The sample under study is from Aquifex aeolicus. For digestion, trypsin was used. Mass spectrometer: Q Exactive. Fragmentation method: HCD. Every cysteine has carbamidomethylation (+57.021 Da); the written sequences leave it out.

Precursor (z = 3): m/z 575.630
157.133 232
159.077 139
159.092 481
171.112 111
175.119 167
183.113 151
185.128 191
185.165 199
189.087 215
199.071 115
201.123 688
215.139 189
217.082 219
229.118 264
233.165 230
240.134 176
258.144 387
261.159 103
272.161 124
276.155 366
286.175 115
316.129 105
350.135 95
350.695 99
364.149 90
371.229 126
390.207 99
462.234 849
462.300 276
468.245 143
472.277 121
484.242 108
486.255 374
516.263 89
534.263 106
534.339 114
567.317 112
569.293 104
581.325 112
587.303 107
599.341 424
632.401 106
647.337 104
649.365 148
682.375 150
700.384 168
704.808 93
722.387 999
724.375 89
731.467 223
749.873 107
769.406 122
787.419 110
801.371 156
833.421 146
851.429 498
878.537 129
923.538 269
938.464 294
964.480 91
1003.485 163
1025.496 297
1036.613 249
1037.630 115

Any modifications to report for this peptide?
None.

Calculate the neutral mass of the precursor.
With 1.00728 as the proton mass, (m/z − 1.00728) × 3 = 1723.868 Da.

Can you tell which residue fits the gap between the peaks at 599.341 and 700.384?
Gap: 101.043 | Match: threonine (T) | Residue mass: 101.048

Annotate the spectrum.
276.155 is y2 +EK | 462.234 is y3 +W | 722.387 is y5 +FL | 851.429 is y6 +E | 938.464 is y7 +S | 1025.496 is y8 +S | 229.118 is b2 +DL | 486.255 is b4 +KE | 599.341 is b5 +I | 700.384 is b6 +T | 350.695 is b6^2 | 787.419 is b7 +S | 1003.485 is b9 +SE | 258.144 is y2-H2O | 833.421 is y6-H2O | 468.245 is b4-H2O | 581.325 is b5-H2O | 682.375 is b6-H2O | 769.406 is b7-H2O | 201.123 is a2 | 189.087 is int TS | 199.071 is int SE-H2O | 215.139 is int IT | 217.082 is int SE | 233.165 is int FL-CO | 261.159 is int FL | 316.129 is int WE | 364.149 is int SEF | 371.229 is int LKE | 472.277 is int KEIT | 159.092 is imm W

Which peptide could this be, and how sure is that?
{"DLKEITSSEFLWEK": 0.99}

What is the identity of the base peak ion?
The ion observed at m/z 722.387 is y5. It represents the last 5 residues (FLWEK), charge 1+.

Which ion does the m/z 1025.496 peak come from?
The annotation at m/z 1025.496 is y8, which stands for the last 8 residues (SSEFLWEK), charge 1+.

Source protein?
Nitroreductase domain-containing protein (aq_922, O67067), residues 394 to 407.